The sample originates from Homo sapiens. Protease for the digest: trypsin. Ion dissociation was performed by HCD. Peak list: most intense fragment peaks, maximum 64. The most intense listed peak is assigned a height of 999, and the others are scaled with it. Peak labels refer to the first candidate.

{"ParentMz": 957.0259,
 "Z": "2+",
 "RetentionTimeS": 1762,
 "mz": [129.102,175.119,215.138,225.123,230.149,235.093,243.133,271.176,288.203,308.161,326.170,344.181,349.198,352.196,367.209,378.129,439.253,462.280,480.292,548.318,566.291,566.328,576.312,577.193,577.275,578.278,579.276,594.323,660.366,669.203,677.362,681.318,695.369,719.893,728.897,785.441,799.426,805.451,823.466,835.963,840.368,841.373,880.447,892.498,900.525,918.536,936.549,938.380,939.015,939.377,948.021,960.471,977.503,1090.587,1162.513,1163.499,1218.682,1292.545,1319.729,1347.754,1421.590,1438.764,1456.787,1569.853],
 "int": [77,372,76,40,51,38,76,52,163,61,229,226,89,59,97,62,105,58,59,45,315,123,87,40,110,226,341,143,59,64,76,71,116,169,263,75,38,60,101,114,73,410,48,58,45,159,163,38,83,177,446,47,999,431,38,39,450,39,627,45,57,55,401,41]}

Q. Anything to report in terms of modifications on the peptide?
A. Negative.

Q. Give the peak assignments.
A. 175.119 = y1, 566.291 = y4, 681.318 = y5, 880.447 = y7, 977.503 = y8, 1090.587 = y9, 1218.682 = y10, 1319.729 = y11, 660.366 = y11++, 1456.787 = y12, 728.897 = y12++, 785.441 = y13++, 835.963 = y14++, 892.498 = y15++, 243.133 = b2, 344.181 = b3, 594.323 = b5, 695.369 = b6, 823.466 = b7, 936.549 = b8, 1347.754 = b12, 805.451 = b14++, 960.471 = y8-NH3, 719.893 = y12-H2O++, 225.123 = b2-H2O, 326.170 = b3-H2O, 439.253 = b4-H2O, 576.312 = b5-H2O, 677.362 = b6-H2O, 918.536 = b8-H2O, 215.138 = a2, 566.328 = a5, 948.021 = prec-H2O++, 230.149 = internal-TK, 349.198 = internal-HTK-H2O, 352.196 = internal-TIH, 367.209 = internal-HTK, 480.292 = internal-IHTK

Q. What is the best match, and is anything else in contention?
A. EITIHTKLPAKDVYER
How sure: confident, 99%